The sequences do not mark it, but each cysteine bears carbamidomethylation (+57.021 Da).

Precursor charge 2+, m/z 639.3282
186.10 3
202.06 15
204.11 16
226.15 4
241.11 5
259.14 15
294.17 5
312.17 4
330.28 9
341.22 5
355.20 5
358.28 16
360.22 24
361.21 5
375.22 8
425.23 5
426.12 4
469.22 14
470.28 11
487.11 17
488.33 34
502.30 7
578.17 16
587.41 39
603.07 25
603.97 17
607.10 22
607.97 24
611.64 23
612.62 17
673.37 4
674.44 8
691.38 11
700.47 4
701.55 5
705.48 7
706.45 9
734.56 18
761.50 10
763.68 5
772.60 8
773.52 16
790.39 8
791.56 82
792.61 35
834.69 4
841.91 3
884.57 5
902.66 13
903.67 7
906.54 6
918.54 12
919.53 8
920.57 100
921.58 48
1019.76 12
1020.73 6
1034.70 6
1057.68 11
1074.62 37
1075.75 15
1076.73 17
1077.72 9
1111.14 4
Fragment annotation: 204.11 (y2 +GK) | 360.22 (y4 +GV) | 488.33 (y5 +Q) | 587.41 (y6 +V) | 294.17 (y6++) | 734.56 (y7 +F) | 791.56 (y8 +G) | 920.57 (y9 +E) | 1019.76 (y10 +V) | 1076.73 (y11 +G) | 202.06 (b2 +NS) | 259.14 (b3 +G) | 358.28 (b4 +V) | 487.11 (b5 +E) | 691.38 (b7 +GF) | 790.39 (b8 +V) | 918.54 (b9 +Q) | 1074.62 (b11 +GV) | 186.10 (y2-H2O) | 241.11 (b3-H2O) | 341.22 (b4-NH3) | 469.22 (b5-H2O) | 673.37 (b7-H2O) | 674.44 (b7-NH3) | 772.60 (b8-H2O) | 1057.68 (b11-NH3) | 330.28 (a4) | 773.52 (b8-NH3 or y8-H2O) | 361.21 (y4 isotope) | 792.61 (y8 isotope) | 919.53 (b9 isotope) | 921.58 (y9 isotope) | 1020.73 (y10 isotope) | 1075.75 (b11 isotope) | 1077.72 (y11 isotope)
Plausible peptides: {"NSGVEGFVQGVGK": 0.99}
Molecular formula: C55H88N16O19
Calculated mass: 1276.6412 Da
Share of listed intensity explained: 71%
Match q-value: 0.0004

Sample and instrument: Sample organism: Populus tremula x Populus alba. Recorded for this sample: strain: INRA 717-1B4; material: leaf; extract: chitin bead affinity pull-down, SDS-PAGE gel slice in-gel tryptic digest. The proteins were cleaved with trypsin. Instrument for these spectra: LTQ Orbitrap Velos. Fragment m/z values are accurate only to about 0.5.